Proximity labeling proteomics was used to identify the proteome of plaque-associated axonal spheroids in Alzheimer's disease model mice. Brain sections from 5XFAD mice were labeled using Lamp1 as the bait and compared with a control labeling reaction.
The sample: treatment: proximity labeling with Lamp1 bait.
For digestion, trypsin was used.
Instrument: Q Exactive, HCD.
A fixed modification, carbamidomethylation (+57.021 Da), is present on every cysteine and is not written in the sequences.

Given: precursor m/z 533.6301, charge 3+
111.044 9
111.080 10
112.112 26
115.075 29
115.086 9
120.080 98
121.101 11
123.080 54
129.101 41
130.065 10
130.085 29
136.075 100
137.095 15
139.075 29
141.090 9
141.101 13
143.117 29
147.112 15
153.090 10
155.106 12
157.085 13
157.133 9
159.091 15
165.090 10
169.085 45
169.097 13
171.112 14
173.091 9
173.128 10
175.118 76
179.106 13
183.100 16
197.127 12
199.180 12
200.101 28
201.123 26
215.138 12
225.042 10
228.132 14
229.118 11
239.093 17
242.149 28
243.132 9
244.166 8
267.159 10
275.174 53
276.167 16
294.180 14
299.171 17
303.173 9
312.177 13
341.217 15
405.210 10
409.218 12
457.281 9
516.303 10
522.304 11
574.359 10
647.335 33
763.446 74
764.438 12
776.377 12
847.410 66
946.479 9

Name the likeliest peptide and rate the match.
AQVLQLVAELEETR
Confidence: 0.99

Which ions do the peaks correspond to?
y(1) = 175.12, b(2) = 200.10, y(2) = 276.17, b(3) = 299.17, int(QVL) = 341.22, y(3) = 405.21, b(5)-H2O = 522.30, y(5) = 647.34, y(6) = 776.38, y(7) = 847.41, y(8) = 946.48

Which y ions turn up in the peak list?
y1, y2, y3, y5, y6, y7 and y8.

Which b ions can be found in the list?
b2 and b3.